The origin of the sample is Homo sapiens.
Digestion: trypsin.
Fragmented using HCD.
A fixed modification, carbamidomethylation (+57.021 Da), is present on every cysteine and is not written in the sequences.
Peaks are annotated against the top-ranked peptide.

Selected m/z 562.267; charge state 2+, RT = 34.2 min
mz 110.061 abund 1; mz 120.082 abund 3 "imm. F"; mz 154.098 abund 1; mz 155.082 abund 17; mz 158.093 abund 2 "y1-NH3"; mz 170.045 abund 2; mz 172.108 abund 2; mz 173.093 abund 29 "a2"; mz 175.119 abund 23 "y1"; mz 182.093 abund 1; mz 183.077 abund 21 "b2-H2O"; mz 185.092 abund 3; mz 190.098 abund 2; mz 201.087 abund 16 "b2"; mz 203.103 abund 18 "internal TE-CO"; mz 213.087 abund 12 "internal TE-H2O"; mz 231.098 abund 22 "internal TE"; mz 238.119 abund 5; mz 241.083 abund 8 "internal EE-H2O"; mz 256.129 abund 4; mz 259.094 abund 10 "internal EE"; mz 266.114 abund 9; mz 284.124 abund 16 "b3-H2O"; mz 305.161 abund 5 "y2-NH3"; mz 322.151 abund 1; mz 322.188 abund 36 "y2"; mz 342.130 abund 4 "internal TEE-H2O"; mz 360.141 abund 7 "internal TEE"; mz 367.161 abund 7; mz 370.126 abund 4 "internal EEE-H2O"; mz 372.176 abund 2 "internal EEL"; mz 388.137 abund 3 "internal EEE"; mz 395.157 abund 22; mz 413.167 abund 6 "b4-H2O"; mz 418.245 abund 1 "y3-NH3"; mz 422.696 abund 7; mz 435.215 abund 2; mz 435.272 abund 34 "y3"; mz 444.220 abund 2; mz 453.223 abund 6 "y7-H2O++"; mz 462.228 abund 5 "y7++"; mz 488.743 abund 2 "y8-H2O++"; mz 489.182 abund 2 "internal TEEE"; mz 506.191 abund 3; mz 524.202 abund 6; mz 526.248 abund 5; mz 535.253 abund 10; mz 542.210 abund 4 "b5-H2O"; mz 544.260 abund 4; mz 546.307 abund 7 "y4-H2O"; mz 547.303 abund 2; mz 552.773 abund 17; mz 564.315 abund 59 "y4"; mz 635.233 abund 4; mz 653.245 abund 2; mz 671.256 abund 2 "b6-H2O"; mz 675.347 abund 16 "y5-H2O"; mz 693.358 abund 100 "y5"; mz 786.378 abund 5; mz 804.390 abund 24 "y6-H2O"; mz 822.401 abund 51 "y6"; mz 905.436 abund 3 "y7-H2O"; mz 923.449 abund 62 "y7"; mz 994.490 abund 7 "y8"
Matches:
1) Q(+0.98)ATEEELFR: near certain
PTMs: deamidation on Q1
Elemental formula: C48H74N12O19
Theoretical neutral mass: 1122.5193 Da
Bonds covered: 8 of 8
From protein: Probable imidazolonepropionase (AMDHD1, Q96NU7)
Species: Homo sapiens